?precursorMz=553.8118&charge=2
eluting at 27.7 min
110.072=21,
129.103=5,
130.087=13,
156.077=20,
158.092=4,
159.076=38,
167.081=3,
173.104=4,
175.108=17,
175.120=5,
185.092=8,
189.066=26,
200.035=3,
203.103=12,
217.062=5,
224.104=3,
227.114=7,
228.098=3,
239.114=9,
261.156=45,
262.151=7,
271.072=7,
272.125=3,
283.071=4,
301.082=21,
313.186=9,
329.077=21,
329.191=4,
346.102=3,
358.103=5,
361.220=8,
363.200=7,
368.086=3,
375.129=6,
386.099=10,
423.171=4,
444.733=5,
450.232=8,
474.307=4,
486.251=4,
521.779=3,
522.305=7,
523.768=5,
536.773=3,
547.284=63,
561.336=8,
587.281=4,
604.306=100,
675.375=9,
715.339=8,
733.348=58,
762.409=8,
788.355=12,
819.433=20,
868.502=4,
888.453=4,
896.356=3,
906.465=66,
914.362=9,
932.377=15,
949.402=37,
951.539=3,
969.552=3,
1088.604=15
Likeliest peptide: HTFAKPVVAH (high, 90%)
Modified residues: none
Elemental formula: C52H79N15O12
Monoisotopic mass: 1105.6033 Da
Precursor mass error: +5.2 ppm
Intensity explained: 10%
Backbone bonds with an ion: 6 of 9
Protein match: Melanophilin (MLPH, Q9BV36)
Residues: 589-598
Observed mass: 1105.609 Da
Annotation:
* 156.077 = y1 +H
* 227.114 = y2 +A
* 522.305 = y5 +PVV
* 361.220 = y7++ +AK
* 868.502 = y8 +F
* 969.552 = y9 +T
* 239.114 = b2 +HT
* 951.539 = b9
* 110.072 = immonium H

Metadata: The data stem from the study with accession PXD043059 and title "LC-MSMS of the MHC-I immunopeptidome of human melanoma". The sample was prepared from Homo sapiens. Conditions of this sample: extract: MHC class I immunoprecipitated peptides. Undigested sample; no protease applied. Spectra were acquired on orbitrap.